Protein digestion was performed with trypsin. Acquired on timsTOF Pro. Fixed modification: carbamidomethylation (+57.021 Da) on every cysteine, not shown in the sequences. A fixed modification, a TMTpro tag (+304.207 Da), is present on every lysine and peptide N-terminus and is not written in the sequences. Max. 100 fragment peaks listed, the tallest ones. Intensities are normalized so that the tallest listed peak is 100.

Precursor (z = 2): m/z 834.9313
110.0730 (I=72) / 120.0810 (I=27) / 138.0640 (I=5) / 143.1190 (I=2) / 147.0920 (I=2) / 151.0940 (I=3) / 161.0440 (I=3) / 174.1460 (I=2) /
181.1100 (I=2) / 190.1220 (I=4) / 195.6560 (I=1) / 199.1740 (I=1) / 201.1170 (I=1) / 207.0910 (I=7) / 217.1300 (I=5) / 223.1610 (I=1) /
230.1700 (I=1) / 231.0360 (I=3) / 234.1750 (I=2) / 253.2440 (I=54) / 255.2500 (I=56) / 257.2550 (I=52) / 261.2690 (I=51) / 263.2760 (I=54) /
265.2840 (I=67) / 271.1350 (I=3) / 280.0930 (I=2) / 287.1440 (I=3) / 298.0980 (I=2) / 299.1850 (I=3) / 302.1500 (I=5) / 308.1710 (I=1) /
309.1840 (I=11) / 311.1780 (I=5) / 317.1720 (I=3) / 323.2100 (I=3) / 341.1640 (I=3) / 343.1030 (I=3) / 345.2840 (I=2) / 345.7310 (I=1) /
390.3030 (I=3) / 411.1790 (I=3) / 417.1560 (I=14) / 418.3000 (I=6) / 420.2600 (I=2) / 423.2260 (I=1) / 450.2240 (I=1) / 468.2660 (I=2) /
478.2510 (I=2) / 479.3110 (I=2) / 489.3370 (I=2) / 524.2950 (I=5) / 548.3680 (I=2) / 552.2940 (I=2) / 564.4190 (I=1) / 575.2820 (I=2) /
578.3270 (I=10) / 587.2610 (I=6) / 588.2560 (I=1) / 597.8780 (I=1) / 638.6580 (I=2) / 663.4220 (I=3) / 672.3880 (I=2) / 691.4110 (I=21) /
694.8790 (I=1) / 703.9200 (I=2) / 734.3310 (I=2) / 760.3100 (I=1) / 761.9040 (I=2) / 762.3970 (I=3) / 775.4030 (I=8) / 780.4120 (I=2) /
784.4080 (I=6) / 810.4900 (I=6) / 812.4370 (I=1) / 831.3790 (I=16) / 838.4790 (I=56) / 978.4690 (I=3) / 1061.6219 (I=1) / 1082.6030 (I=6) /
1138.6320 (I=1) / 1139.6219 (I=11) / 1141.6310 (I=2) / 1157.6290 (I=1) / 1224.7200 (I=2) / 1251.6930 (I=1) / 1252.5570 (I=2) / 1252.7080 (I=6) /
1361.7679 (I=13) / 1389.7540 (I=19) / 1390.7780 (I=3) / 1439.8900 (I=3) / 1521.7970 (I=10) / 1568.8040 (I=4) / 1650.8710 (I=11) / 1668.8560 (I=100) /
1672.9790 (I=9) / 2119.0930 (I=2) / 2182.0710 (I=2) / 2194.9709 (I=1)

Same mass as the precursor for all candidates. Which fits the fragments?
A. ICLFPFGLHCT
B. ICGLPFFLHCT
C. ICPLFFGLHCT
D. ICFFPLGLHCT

A, which is ICLFPFGLHCT. Looking at matched b and y ions, we get 14 for A, 8 for B, 11 for C and 10 for D.

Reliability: 0.99
Labelled peaks: 280.0930 is y2 +CT; 417.1560 is y3 +H; 587.2610 is y5 +GL; 734.3310 is y6 +F; 831.3790 is y7 +P; 418.3000 is b1 +I; 578.3270 is b2 +C; 691.4110 is b3 +L; 838.4790 is b4 +F; 1082.6030 is b6 +PF; 1139.6219 is b7 +G; 1252.7080 is b8 +L; 1389.7540 is b9 +H; 775.4030 is b10++ +C; 390.3030 is a1; 663.4220 is a3; 810.4900 is a4; 1224.7200 is a8; 1361.7679 is a9; 1668.8560 is precursor; 302.1500 is int. PFG; 308.1710 is int. GLH; 411.1790 is int. LHC; 552.2940 is int. PFGLH; 110.0730 is imm H; 120.0810 is imm F